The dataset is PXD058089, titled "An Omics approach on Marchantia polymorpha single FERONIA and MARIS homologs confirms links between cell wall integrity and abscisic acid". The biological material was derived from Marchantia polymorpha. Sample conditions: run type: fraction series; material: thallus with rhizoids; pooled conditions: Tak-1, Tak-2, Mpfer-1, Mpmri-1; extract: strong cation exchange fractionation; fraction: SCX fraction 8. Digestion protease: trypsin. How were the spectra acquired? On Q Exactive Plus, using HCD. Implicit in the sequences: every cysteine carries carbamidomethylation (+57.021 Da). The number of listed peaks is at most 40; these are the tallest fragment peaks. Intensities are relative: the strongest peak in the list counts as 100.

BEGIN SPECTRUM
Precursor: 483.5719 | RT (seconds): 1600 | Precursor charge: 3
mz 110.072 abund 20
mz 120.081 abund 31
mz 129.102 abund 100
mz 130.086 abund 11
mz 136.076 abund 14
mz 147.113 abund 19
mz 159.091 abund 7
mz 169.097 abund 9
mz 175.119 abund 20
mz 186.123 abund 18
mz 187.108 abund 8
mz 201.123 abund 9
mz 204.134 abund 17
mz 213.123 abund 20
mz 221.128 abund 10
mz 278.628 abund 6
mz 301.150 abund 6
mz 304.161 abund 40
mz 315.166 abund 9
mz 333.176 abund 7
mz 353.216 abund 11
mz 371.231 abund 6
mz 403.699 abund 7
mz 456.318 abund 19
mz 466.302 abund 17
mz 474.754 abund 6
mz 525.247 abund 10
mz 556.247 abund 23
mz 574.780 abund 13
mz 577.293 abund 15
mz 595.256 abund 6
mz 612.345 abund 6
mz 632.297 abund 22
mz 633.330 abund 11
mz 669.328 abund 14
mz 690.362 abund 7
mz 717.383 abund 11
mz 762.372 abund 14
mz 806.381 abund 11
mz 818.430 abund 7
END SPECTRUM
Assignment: GKDVGWHIHDER (confidence 99%)
Theoretical neutral mass: 1447.6957 Da | Error: -1.2 ppm | Explained intensity: 37% | Bonds covered: 8 of 11 | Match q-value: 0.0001 | From protein: Aminomethyltransferase, mitochondrial (AXG93_1474s1190, A0A176WBQ4) | Organism: Marchantia polymorpha
Identified fragments:
immonium H 110.072
immonium W 159.091
b2-NH3 169.097
y1 175.119
b2 186.123
y4^2 278.628
b3 301.150
y2 304.161
y6^2 403.699
y8^2 525.247
y4 556.247
y9^2 574.780
y10^2 632.297
y5 669.328
b7-H2O 762.372